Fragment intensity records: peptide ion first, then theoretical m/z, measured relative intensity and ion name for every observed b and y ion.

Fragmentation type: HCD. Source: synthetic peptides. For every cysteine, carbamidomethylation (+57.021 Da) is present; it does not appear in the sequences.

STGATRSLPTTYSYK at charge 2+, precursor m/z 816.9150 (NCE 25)
[147.113,47] y1
[310.176,67] y2
[397.208,59] y3
[560.271,29] y4
[618.815,7] b12^2+
[661.319,22] y5
[661.326,22] b7
[662.331,30] b13^2+
[722.875,13] y13^2+
[774.410,100] b8
[859.420,86] y7
[972.504,33] y8
[972.511,33] b10
[1073.559,20] b11
[1236.622,55] b12
[1323.654,59] b13
[1486.717,40] b14

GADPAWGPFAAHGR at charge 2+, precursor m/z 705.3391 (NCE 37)
[129.066,8] b2
[175.119,10] y1
[232.140,9] y2
[244.093,7] b3
[341.146,9] b4
[369.199,9] y3
[378.201,3] y7^2+
[406.712,4] y8^2+
[412.183,16] b5
[440.236,10] y4
[499.751,3] y9^2+
[511.274,11] y5
[598.262,2] b6
[658.342,3] y6
[755.395,42] y7
[812.416,100] y8
[998.495,55] y9
[1069.533,16] y10
[1166.585,9] y11

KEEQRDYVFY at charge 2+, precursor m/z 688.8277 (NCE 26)
[182.081,10] y1
[258.145,2] b2
[329.150,45] y2
[387.187,4] b3
[393.691,2] b6^2+
[428.218,2] y3
[475.222,9] b7^2+
[524.757,65] b8^2+
[591.281,3] y4
[598.291,100] b9^2+
[671.347,3] b5
[786.374,9] b6
[862.409,2] y6
[949.437,9] b7
[990.468,7] y7
[1048.506,47] b8
[1119.510,14] y8
[1195.574,9] b9
[1248.553,17] y9

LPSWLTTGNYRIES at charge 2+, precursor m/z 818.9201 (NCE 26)
[211.144,18] b2
[235.092,2] y2
[298.176,18] b3
[348.177,3] y3
[484.255,45] b4
[504.278,6] y4
[577.296,2] y10^2+
[597.340,28] b5
[645.336,12] b11^2+
[667.341,7] y5
[670.336,5] y11^2+
[698.387,8] b6
[701.878,13] b12^2+
[713.852,6] y12^2+
[762.378,100] y13^2+
[766.399,47] b13^2+
[781.384,12] y6
[799.435,4] b7
[838.405,39] y7
[856.456,2] b8
[939.453,43] y8
[970.499,2] b9
[1040.501,98] y9
[1133.563,2] b10
[1153.585,49] y10
[1289.664,3] b11
[1339.664,15] y11
[1402.748,1] b12
[1426.696,25] y12
[1523.749,3] y13